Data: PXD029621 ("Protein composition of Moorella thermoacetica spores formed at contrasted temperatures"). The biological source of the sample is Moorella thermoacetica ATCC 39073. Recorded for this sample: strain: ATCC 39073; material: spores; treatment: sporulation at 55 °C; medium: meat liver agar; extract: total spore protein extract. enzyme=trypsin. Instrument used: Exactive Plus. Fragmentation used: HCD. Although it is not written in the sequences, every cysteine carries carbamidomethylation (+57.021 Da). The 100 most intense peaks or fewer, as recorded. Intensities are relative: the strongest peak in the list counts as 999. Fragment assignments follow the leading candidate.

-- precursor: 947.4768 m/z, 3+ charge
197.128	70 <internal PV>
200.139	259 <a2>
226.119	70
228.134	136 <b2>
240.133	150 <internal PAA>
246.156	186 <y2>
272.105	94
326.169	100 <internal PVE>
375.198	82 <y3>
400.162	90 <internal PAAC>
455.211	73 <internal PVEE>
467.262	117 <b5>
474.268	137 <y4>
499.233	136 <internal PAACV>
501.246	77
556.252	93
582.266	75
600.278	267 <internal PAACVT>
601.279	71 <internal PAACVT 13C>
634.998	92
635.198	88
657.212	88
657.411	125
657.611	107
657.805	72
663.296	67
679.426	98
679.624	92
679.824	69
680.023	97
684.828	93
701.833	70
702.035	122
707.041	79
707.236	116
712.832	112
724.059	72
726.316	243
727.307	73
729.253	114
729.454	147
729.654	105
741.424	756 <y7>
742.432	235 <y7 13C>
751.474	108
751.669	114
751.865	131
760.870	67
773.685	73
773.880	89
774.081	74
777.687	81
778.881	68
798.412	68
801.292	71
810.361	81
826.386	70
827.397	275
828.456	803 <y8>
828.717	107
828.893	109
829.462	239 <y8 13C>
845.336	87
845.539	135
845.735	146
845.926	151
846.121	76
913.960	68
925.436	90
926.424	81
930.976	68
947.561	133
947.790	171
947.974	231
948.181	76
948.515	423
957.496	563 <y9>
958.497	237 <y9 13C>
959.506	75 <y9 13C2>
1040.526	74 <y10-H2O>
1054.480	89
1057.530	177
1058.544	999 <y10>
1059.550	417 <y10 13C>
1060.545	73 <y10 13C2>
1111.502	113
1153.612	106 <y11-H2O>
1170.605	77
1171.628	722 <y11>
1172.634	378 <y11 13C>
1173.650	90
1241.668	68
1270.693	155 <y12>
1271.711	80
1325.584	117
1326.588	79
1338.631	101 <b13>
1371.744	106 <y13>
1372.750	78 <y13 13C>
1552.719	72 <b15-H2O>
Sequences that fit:
* NLPAACVTPVEEGMTVLTESPAVVEAR: 0.99
Precursor error: -0.4 ppm
Intensity explained: 53%
Bond coverage: 13 of 26
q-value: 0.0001
From protein: Ferredoxin (Moth_1888, Q2RHA1)
Protein positions: 59-85
Measured neutral mass: 2839.409 Da
Order taken from the database: N1-L2, P3-A5, C6-G13, P21-V23, A26-R27